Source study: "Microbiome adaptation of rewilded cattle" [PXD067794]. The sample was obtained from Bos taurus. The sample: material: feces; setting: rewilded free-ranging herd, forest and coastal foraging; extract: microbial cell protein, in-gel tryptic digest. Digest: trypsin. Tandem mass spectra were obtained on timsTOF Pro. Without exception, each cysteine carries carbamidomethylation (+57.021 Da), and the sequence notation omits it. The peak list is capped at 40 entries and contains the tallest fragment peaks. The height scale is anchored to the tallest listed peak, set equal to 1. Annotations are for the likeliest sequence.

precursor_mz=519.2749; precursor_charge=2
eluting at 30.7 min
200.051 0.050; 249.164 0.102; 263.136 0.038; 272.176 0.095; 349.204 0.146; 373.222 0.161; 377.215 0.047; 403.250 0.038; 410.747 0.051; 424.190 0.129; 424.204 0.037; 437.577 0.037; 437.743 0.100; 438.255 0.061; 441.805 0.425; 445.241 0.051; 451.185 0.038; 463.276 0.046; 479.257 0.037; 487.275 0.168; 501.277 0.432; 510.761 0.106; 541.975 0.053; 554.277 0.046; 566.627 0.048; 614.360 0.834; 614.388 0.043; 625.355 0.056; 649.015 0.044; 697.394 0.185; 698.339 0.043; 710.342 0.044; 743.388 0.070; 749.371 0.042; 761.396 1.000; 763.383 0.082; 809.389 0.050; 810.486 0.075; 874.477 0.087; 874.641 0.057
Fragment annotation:
a2	249.164
y2	272.176
y3	373.222
b3	424.190
y7^2	437.743
prec-CH4SO^2	487.275
y4	501.277
prec-NH3^2	510.761
y5	614.360
y6-CH4SO	697.394
y6-H2O	743.388
y6	761.396
y7-CH4SO	810.486
y7	874.477
Suggested sequence: YLM(+15.99)LQTPR (0.99)
Modifications: oxidation on M3
Elemental formula: C46H76N12O13S
Precursor error: -2.2 ppm
Bond coverage: 6 of 7
Protein's organism: Bos taurus
Observed mass: 1036.535 Da
Specificity: one end was not made by the enzyme
Stretches of unproven order: P7-R8